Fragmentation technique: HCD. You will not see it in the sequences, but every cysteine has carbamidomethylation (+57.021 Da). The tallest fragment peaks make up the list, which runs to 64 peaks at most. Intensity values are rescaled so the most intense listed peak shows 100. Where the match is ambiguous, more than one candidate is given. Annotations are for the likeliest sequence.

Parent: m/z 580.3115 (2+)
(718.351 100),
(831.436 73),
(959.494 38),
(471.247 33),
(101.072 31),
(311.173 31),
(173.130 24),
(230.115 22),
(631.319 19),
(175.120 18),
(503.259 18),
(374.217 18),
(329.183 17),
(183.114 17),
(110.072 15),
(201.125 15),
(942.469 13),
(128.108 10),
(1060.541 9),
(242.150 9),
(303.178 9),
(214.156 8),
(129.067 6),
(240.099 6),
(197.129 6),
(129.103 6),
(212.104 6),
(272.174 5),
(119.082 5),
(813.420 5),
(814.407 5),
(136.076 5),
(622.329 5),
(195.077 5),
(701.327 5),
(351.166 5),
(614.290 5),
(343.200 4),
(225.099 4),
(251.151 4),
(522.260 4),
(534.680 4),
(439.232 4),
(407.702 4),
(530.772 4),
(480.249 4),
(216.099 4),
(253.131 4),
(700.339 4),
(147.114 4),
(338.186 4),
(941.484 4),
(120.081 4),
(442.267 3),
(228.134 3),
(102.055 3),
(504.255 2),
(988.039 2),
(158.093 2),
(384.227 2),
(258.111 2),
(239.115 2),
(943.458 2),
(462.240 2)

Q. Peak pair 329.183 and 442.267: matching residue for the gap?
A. The observed gap, 113.084, agrees with the residue mass of leucine or isoleucine (L/I), 113.084.

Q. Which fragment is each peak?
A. 718.351 y6 | 831.436 y7 | 959.494 y8 | 471.247 y8-H2O(2+) | 101.072 imm(Q) | 311.173 b3-H2O | 173.130 a2 | 230.115 internal TQ | 631.319 y5 | 175.120 y1 | 503.259 y4 | 374.217 y3 | 329.183 b3 | 183.114 b2-H2O | 201.125 b2 | 942.469 y8-NH3 | 1060.541 y9 | 242.150 internal QL | 303.178 y2 | 214.156 internal QL-CO | 240.099 internal QE-H2O | 212.104 internal TQ-H2O | 813.420 y7-H2O | 814.407 y7-NH3 | 701.327 y6-NH3 | 351.166 y6-NH3(2+) | 614.290 y5-NH3 | 343.200 internal TQL | 522.260 y9-NH3(2+) | 530.772 y9(2+) | 480.249 y8(2+) | 216.099 internal SQ | 700.339 y6-H2O | 941.484 y8-H2O | 442.267 b4 | 102.055 imm(E) | 158.093 y1-NH3 | 258.111 internal QE

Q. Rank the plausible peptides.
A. VTQLSQEAQR [secure, 99%]

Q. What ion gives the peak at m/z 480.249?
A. It is y8(2+) at m/z 480.249: the last 8 residues (QLSQEAQR), charge 2+.